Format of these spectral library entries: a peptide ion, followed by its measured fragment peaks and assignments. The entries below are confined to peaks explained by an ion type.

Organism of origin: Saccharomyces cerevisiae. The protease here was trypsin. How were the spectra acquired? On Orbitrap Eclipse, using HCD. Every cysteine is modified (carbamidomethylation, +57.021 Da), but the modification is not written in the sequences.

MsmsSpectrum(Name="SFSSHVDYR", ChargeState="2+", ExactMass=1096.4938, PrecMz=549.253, peaks=[(175.1178, 81, "y1"), (207.1123, 592, "a2"), (225.0982, 57, "int SH"), (235.1057, 140, "b2"), (304.1290, 59, "b3-H2O"), (338.1814, 999, "y2"), (345.1719, 144, "y5^2"), (388.6871, 81, "y6^2"), (432.2059, 212, "y7^2"), (453.2075, 144, "y3"), (540.2461, 124, "parent-H2O^2"), (546.2282, 71, "b5"), (552.2750, 90, "y4"), (689.3306, 191, "y5"), (760.3223, 287, "b7"), (776.3618, 134, "y6"), (863.3992, 529, "y7")])
Probability: 0.99

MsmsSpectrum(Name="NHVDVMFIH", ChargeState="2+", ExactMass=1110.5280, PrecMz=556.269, peaks=[(156.0760, 999, "y1"), (235.0822, 400, "b2-NH3"), (252.1082, 547, "b2"), (269.1631, 136, "y2"), (351.1780, 225, "b3"), (499.2489, 129, "y8^2"), (547.7661, 130, "parent-NH3^2"), (679.2858, 166, "b6-NH3"), (696.3118, 221, "b6"), (761.3552, 221, "y6"), (843.3806, 279, "b7"), (860.4286, 286, "y7")])
Probability: 0.99

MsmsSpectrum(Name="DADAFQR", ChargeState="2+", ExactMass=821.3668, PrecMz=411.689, peaks=[(158.0918, 26, "y1-NH3"), (159.0760, 848, "a2"), (175.1184, 166, "y1"), (187.0706, 269, "b2"), (258.1075, 27, "int ADA"), (276.1350, 62, "int FQ"), (284.0857, 33, "b3-H2O"), (286.1505, 99, "y2-NH3"), (302.0978, 146, "b3"), (303.1771, 128, "y2"), (433.2175, 44, "y3-NH3"), (450.2454, 364, "y3"), (521.2823, 658, "y4"), (618.2944, 47, "y5-H2O"), (619.2828, 68, "y5-NH3"), (636.3088, 999, "y5"), (707.3481, 36, "y6")])
Probability: 0.99

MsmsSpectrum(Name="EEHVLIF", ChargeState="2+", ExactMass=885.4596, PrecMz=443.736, peaks=[(166.0856, 845, "y1"), (237.1337, 106, "int HV"), (279.1712, 72, "y2"), (366.1786, 80, "int EHV"), (378.1393, 473, "b3-H2O"), (396.1507, 882, "b3"), (477.2082, 661, "b4-H2O"), (495.2186, 995, "b4"), (580.3056, 213, "a5"), (590.2911, 410, "b5-H2O"), (608.3027, 999, "b5"), (721.3835, 119, "b6")])
Probability: 0.95